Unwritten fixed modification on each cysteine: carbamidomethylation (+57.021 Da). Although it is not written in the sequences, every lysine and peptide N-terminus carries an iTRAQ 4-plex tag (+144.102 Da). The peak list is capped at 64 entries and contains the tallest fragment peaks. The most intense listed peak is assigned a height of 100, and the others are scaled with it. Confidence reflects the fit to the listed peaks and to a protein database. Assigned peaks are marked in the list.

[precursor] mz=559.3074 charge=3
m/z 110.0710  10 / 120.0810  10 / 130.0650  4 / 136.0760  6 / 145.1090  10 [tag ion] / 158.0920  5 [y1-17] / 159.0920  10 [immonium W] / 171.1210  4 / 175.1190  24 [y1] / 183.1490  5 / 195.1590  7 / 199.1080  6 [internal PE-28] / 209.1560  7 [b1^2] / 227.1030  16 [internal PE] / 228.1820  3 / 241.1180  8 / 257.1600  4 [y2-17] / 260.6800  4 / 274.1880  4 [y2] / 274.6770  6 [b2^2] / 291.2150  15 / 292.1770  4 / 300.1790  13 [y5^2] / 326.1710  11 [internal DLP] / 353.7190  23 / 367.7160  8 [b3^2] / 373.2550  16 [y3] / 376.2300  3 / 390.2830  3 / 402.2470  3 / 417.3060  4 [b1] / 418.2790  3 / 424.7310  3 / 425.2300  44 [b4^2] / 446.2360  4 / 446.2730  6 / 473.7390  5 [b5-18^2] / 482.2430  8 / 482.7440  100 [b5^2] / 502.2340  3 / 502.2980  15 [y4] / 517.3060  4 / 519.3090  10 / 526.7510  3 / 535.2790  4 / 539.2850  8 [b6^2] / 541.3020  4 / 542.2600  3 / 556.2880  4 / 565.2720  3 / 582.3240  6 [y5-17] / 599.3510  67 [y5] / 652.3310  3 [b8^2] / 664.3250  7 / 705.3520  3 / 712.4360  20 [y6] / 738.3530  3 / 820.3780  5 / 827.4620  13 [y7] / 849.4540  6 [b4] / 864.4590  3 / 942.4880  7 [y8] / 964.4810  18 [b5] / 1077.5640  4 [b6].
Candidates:
  KMWDDLPEVVR (0.99)
Modified residues: only the fixed ones
Chemical formula: C70[13C]6H122N18[15N]2O20S
Error: -0.2 ppm
Share of listed intensity explained: 70%
Backbone bonds with an ion: 10 of 10
Protein match: D-beta-hydroxybutyrate dehydrogenase, mitochondrial (Bdh1, Q80XN0)
Observed mass: 1674.900 Da

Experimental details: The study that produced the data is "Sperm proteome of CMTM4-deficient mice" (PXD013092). organism=Mus musculus. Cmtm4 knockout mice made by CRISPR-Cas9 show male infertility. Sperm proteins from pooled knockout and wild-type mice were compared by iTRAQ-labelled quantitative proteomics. Pooled sperm proteins reduced with DTT, alkylated with iodoacetamide, trypsin digested overnight, iTRAQ labelled; analysed on a Q Exactive. Conditions of this sample: material: sperm; itraq mix: Cmtm4 knockout and wild type. Enzymatic digestion was performed using trypsin. Instrument | Q Exactive.